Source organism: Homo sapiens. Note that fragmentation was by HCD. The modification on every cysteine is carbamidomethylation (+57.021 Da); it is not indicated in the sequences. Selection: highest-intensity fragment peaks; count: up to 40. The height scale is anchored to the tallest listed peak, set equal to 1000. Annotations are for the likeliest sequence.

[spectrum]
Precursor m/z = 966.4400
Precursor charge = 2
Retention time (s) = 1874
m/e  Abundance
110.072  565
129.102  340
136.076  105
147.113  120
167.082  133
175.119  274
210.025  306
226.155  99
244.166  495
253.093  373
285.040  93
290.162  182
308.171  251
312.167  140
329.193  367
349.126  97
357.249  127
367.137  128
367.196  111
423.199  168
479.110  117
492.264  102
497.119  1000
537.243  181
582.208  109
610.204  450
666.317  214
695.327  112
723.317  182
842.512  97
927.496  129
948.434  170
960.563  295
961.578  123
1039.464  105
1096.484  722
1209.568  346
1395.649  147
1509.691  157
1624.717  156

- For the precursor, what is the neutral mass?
  1930.865 Da, found by subtracting 1.00728 from the m/z and multiplying the difference by 2.

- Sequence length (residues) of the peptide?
  Its length is 17 residues.

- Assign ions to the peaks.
  175.119 [y1+ +R]; 329.193 [y3+ +PG]; 666.317 [y6+ +SSY]; 1039.464 [y9+ +CNV]; 1096.484 [y10+ +G]; 1209.568 [y11+ +I]; 1395.649 [y12+ +W]; 1509.691 [y13+ +N]; 1624.717 [y14+ +D]; 308.171 [b3+ +AVH]; 423.199 [b4+ +D]; 537.243 [b5+ +N]; 723.317 [b6+ +W]; 312.167 [y3-NH3+]; 290.162 [b3-H2O+]; 695.327 [a6+]; 253.093 [int HD]; 367.137 [int HDN]; 110.072 [imm(H)]; 136.076 [imm(Y)]

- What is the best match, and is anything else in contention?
  AVHDNWIGCNVSSYPGR
Estimated probability: 0.99

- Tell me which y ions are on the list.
  y1, y3, y6, y9, y10, y11, y12, y13 and y14.

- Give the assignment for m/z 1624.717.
  At m/z 1624.717: y14+, corresponding to the last 14 residues (DNWIGCNVSSYPGR), charge 1+.

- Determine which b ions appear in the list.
  b3, b4, b5 and b6.

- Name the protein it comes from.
  Carnitine O-palmitoyltransferase 2, mitochondrial (CPT2, P23786), residues 615 to 631.